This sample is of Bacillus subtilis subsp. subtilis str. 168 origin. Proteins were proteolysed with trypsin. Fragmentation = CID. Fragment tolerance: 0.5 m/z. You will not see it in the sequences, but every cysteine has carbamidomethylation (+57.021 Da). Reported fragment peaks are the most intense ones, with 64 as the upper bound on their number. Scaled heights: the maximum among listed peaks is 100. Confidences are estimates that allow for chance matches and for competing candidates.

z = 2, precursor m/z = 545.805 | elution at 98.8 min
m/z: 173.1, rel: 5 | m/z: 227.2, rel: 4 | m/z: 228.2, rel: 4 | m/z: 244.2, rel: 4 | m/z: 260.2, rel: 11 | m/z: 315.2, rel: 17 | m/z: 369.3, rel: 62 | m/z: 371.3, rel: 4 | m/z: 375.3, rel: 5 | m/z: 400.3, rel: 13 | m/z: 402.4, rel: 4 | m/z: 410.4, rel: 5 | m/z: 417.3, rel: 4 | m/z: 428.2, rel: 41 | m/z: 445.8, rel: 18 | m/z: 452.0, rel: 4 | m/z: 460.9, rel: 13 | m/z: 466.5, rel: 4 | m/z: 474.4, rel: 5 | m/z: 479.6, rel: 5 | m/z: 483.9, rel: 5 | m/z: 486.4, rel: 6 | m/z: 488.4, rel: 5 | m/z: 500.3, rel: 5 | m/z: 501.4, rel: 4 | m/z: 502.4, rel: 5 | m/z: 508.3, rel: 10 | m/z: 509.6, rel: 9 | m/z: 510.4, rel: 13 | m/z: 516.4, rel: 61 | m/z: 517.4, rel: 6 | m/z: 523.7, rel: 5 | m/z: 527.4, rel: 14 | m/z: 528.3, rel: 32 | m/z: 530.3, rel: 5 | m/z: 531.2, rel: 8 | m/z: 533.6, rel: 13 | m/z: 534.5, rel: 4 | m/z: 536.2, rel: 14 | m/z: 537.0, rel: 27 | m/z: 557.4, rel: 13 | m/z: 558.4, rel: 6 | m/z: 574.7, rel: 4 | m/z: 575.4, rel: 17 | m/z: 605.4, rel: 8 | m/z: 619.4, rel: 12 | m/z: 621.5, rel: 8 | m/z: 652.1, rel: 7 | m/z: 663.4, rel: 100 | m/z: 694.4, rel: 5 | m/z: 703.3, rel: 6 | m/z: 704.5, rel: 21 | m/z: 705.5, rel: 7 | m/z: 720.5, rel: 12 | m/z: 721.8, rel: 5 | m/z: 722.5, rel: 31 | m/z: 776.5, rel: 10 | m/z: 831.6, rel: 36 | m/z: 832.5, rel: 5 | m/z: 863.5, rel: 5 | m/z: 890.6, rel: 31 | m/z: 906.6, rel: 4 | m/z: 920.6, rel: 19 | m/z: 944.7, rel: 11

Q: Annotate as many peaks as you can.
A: 369.3 [y3], 516.4 [y4], 663.4 [y5], 776.5 [y6], 890.6 [y7], 445.8 [y7++], 502.4 [y8++], 315.2 [b3], 428.2 [b4], 575.4 [b5], 722.5 [b6], 410.4 [b4-H2O], 557.4 [b5-H2O], 704.5 [b6-H2O], 173.1 [a2], 400.3 [a4], 537.0 [parent-H2O++], 517.4 [y4 M+1]

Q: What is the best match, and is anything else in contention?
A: SINIFFPPR (almost certain, 99%)

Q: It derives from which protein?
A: H2HPP isomerase (bacB, P39639), residues 214 to 222.